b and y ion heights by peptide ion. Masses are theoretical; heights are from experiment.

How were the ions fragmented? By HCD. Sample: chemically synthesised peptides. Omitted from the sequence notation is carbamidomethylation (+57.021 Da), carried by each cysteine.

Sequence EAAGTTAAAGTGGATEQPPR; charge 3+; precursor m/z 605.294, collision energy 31
	175.119:1736 (y(1))
	185.116:548 (y(3)^2)
	201.087:2450 (b(2))
	272.172:1298 (y(2))
	364.190:1198 (y(6)^2)
	369.224:10000 (y(3))
	497.283:4502 (y(4))
	602.278:994 (b(7))
	626.326:3787 (y(5))
	673.315:1158 (b(8))
	727.373:6216 (y(6))
	744.352:645 (b(9))
	798.410:1410 (y(7))
	855.432:2927 (y(8))
	912.453:4609 (y(9))
	1070.522:1147 (y(11))

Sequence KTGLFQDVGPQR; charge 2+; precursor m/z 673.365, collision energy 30
	175.119:2041 (y(1))
	230.150:1805 (b(2))
	287.171:495 (b(3))
	303.178:249 (y(2))
	457.252:5688 (y(4))
	473.741:251 (y(8)^2)
	547.324:1278 (b(5))
	556.320:10000 (y(5))
	609.317:1227 (y(11)^2)
	671.347:4158 (y(6))
	675.382:656 (b(6))
	790.409:3657 (b(7))
	799.406:5767 (y(7))
	889.478:1200 (b(8))
	946.474:8823 (y(8))
	1059.558:1240 (y(9))
	1116.580:8652 (y(10))
	1171.611:581 (b(11))
	1217.627:7744 (y(11))

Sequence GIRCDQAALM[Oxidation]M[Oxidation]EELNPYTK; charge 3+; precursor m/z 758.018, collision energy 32
	147.113:1558 (y(1))
	171.113:124 (b(2))
	248.160:3501 (y(2))
	327.214:593 (b(3))
	365.669:292 (b(6)^2)
	401.187:1554 (b(7)^2)
	411.224:1022 (y(3))
	436.706:1426 (b(8)^2)
	487.245:340 (b(4))
	493.248:823 (b(9)^2)
	508.277:9922 (y(4))
	566.766:434 (b(10)^2)
	570.766:320 (y(9)^2)
	602.271:3271 (b(5))
	622.320:3330 (y(5))
	700.825:320 (y(11)^2)
	730.330:2583 (b(6))
	735.404:2595 (y(6))
	769.326:187 (b(13)^2)
	801.367:3916 (b(7))
	864.446:2974 (y(7))
	872.404:10000 (b(8))
	985.488:4939 (b(9))
	993.489:2688 (y(8))
	1132.524:1442 (b(10))
	1140.524:2020 (y(9))
	1287.560:1172 (y(10))
	1400.644:168 (y(11))

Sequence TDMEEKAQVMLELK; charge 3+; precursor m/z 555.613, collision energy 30
	147.113:2605 (y(1))
	217.082:5679 (b(2))
	260.197:3015 (y(2))
	348.122:445 (b(3))
	389.239:912 (y(3))
	466.268:270 (y(8)^2)
	502.324:1600 (y(4))
	530.315:1390 (y(9)^2)
	594.836:2566 (y(10)^2)
	633.364:2810 (y(5))
	659.358:3303 (y(11)^2)
	724.878:10000 (y(12)^2)
	732.432:1775 (y(6))
	782.391:4370 (y(13)^2)
	860.491:1106 (y(7))
	931.528:3022 (y(8))
	933.398:506 (b(8))
	1188.666:228 (y(10))

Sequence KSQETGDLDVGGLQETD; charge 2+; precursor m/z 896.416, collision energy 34
	134.045:6064 (y(1))
	216.134:828 (b(2))
	235.092:10000 (y(2))
	344.193:1340 (b(3))
	364.135:1224 (y(3))
	430.211:258 (b(8)^2)
	473.235:2214 (b(4))
	487.725:1232 (b(9)^2)
	492.194:1837 (y(4))
	537.259:482 (b(10)^2)
	565.770:1246 (b(11)^2)
	574.283:1702 (b(5))
	594.281:1724 (b(12)^2)
	605.278:307 (y(5))
	631.305:782 (b(6))
	650.823:323 (b(13)^2)
	662.299:136 (y(6))
	714.852:158 (b(14)^2)
	719.321:618 (y(7))
	746.332:3721 (b(7))
	779.373:848 (b(15)^2)
	818.389:367 (y(8))
	829.897:88 (b(16)^2)
	859.416:2188 (b(8))
	974.443:6934 (b(9))
	1046.500:292 (y(10))
	1073.511:3276 (b(10))
	1130.532:1161 (b(11))
	1187.554:4692 (b(12))
	1300.638:1376 (b(13))

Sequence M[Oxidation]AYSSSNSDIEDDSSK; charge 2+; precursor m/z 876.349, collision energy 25
	147.113:280 (y(1))
	219.080:5732 (b(2))
	234.145:542 (y(2))
	321.177:938 (y(3))
	382.143:7852 (b(3))
	436.204:1086 (y(4))
	469.175:1792 (b(4))
	551.231:1766 (y(5))
	556.207:526 (b(5))
	642.265:165 (y(12)^2)
	643.239:161 (b(6))
	680.273:2983 (y(6))
	685.781:340 (y(13)^2)
	757.282:332 (b(7))
	767.313:2778 (y(14)^2)
	793.357:1323 (y(7))
	802.832:163 (y(15)^2)
	908.384:1549 (y(8))
	959.341:527 (b(9))
	995.416:2267 (y(9))
	1072.425:447 (b(10))
	1109.459:2355 (y(10))
	1196.491:4165 (y(11))
	1201.468:358 (b(11))
	1283.523:5146 (y(12))
	1316.495:361 (b(12))
	1370.555:10000 (y(13))
	1431.522:127 (b(13))
	1533.619:3975 (y(14))
	1604.656:524 (y(15))

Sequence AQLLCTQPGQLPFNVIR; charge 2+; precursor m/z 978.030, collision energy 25
	175.119:648 (y(1))
	200.103:950 (b(2))
	288.203:733 (y(2))
	313.187:2028 (b(3))
	387.271:286 (y(3))
	426.271:1057 (b(4))
	501.314:280 (y(4))
	570.830:95 (y(10)^2)
	586.302:742 (b(5))
	687.349:678 (b(6))
	745.436:4177 (y(6))
	765.398:392 (y(13)^2)
	815.408:2329 (b(7))
	821.940:501 (y(14)^2)
	858.520:1335 (y(7))
	878.482:536 (y(15)^2)
	912.461:105 (b(8))
	986.578:130 (y(8))
	1043.600:330 (y(9))
	1097.541:555 (b(10))
	1140.652:10000 (y(10))
	1210.625:1247 (b(11))
	1268.711:1017 (y(11))
	1369.759:1311 (y(12))
	1529.789:1439 (y(13))
	1568.789:112 (b(14))
	1642.873:449 (y(14))
	1667.857:186 (b(15))
	1780.941:114 (b(16))

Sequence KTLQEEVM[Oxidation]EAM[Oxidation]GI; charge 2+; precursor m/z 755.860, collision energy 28
	132.102:456 (y(1))
	189.123:2170 (y(2))
	230.150:746 (b(2))
	336.159:10000 (y(3))
	343.234:954 (b(3))
	365.193:62 (b(6)^2)
	407.196:1711 (y(4))
	414.727:421 (b(7)^2)
	471.293:1580 (b(4))
	488.244:3599 (b(8)^2)
	536.238:487 (y(5))
	552.766:9316 (b(9)^2)
	588.284:4836 (b(10)^2)
	600.335:2197 (b(5))
	661.802:1726 (b(11)^2)
	683.274:1274 (y(6))
	690.313:762 (b(12)^2)
	729.378:2617 (b(6))
	782.342:364 (y(7))
	828.446:5483 (b(7))
	975.482:2725 (b(8))
	1104.524:2998 (b(9))
	1168.486:113 (y(10))
	1175.561:4873 (b(10))
	1322.597:408 (b(11))
	1379.618:147 (b(12))

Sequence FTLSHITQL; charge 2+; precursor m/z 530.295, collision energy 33
	132.102:8950 (y(1))
	249.123:10000 (b(2))
	260.160:1962 (y(2))
	293.653:309 (b(5)^2)
	350.195:452 (b(6)^2)
	361.208:1165 (y(3))
	400.719:695 (b(7)^2)
	464.748:453 (b(8)^2)
	586.298:5928 (b(5))
	611.351:2227 (y(5))
	698.383:3459 (y(6))
	699.382:6616 (b(6))
	800.430:4524 (b(7))
	811.467:6792 (y(7))
	912.515:3979 (y(8))
	928.489:2549 (b(8))

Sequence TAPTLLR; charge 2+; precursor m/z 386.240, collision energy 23
	173.092:1313 (b(2))
	175.119:123 (y(1))
	288.203:73 (y(2))
	300.197:10000 (y(5)^2)
	335.716:142 (y(6)^2)
	401.287:264 (y(3))
	502.335:457 (y(4))
	599.388:3621 (y(5))
	670.425:48 (y(6))

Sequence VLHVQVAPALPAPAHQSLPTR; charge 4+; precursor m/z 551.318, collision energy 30
	175.119:155 (y(1))
	289.176:150 (b(5)^2)
	338.711:336 (b(6)^2)
	350.219:803 (b(3))
	373.219:982 (y(3))
	374.229:723 (b(7)^2)
	392.216:1743 (y(11)^3)
	419.730:2003 (y(7)^2)
	422.756:1268 (b(8)^2)
	449.287:718 (b(4))
	455.249:374 (y(8)^2)
	458.274:465 (b(9)^2)
	485.940:464 (y(14)^3)
	503.775:8843 (y(9)^2)
	539.294:2023 (y(10)^2)
	573.336:1266 (y(5))
	577.346:1926 (b(5))
	587.820:10000 (y(11)^2)
	644.362:1373 (y(12)^2)
	676.414:2700 (b(6))
	679.881:338 (y(13)^2)
	701.394:1187 (y(6))
	728.407:2018 (y(14)^2)
	747.451:3313 (b(7))
	838.453:734 (y(7))
	909.490:425 (y(8))
	915.523:3594 (b(18)^2)
	915.541:3594 (b(9))
	1006.543:1832 (y(9))
	1028.625:455 (b(10))
	1077.580:193 (y(10))
	1174.633:969 (y(11))

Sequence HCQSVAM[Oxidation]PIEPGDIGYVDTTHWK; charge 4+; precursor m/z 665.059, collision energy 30
	147.113:831 (y(1))
	257.097:637 (b(4)^2)
	298.097:994 (b(2))
	306.632:1421 (b(5)^2)
	333.192:1858 (y(2))
	342.150:3960 (b(6)^2)
	394.190:228 (y(6)^2)
	415.668:2402 (b(7)^2)
	426.155:611 (b(3))
	443.725:635 (y(7)^2)
	464.194:395 (b(8)^2)
	470.251:838 (y(3))
	496.909:252 (y(13)^3)
	513.187:1689 (b(4))
	520.736:193 (b(9)^2)
	525.256:321 (y(8)^2)
	553.767:842 (y(9)^2)
	571.299:633 (y(4))
	585.258:392 (b(10)^2)
	609.969:692 (y(16)^3)
	610.309:1702 (y(10)^2)
	612.256:4094 (b(5))
	658.980:251 (y(17)^3)
	667.822:193 (y(11)^2)
	672.346:1583 (y(5))
	683.293:10000 (b(6))
	696.333:249 (y(12)^2)
	744.859:6201 (y(13)^2)
	787.373:3406 (y(6))
	787.379:3406 (y(21)^3)
	809.381:1588 (y(14)^2)
	830.328:5981 (b(7))
	886.442:2341 (y(7))
	914.449:2578 (y(16)^2)
	1040.465:270 (b(9))
	1049.505:945 (y(8))
	1106.526:2781 (y(9))
	1169.508:410 (b(10))
	1219.611:608 (y(10))
	1391.659:258 (y(12))
	1488.712:1980 (y(13))